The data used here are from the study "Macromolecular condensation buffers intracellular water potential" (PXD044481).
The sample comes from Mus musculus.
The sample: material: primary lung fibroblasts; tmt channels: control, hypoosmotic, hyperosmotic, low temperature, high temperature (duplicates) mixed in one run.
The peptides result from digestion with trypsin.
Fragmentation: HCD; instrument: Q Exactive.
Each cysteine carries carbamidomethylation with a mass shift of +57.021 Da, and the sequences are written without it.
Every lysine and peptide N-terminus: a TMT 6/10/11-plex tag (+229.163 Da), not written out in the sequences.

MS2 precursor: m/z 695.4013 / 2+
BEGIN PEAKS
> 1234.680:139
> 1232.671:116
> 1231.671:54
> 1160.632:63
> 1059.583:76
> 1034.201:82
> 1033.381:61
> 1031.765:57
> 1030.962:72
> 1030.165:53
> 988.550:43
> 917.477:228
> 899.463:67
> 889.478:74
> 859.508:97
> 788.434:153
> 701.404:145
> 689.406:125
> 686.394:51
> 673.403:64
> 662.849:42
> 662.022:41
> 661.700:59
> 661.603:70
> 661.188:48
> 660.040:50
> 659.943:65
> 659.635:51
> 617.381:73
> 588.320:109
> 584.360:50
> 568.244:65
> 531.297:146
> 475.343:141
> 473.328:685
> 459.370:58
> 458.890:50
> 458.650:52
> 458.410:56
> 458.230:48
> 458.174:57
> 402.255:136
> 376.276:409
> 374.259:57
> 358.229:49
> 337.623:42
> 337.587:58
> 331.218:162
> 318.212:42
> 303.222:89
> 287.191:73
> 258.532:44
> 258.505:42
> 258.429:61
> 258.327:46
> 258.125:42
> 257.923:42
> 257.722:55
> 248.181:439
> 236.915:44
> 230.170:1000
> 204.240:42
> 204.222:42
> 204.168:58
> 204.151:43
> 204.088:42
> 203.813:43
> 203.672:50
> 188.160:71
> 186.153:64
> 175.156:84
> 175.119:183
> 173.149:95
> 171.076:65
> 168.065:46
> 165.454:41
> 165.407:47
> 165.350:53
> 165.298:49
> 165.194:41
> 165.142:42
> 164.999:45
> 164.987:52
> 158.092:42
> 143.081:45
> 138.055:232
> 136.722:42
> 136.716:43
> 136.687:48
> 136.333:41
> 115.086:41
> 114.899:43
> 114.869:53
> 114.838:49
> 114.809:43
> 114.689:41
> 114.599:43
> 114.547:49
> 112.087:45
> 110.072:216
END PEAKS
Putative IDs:
#1 TAEGLSEPK (prob. 99%)
Chemical formula: C55[13C]8H106N12[15N]2O20; Monoisotopic mass: 1388.7917 Da; Precursor error: -2.6 ppm; Species: Mus musculus; Precursor neutral mass: 1388.788 Da; Order not fixed by the main ion series: none
Fragment matches: [(376.276, "y1"), (473.328, "y2"), (689.406, "y4"), (859.508, "y6"), (988.550, "y7"), (1059.583, "y8"), (331.218, "b1"), (402.255, "b2"), (531.297, "b3"), (588.320, "b4"), (701.404, "b5"), (788.434, "b6"), (917.477, "b7"), (584.360, "y3-H2O"), (899.463, "b7-H2O"), (303.222, "a1"), (374.259, "a2"), (673.403, "a5"), (889.478, "a7"), (686.394, "parent-H2O++"), (230.170, "whole tag")]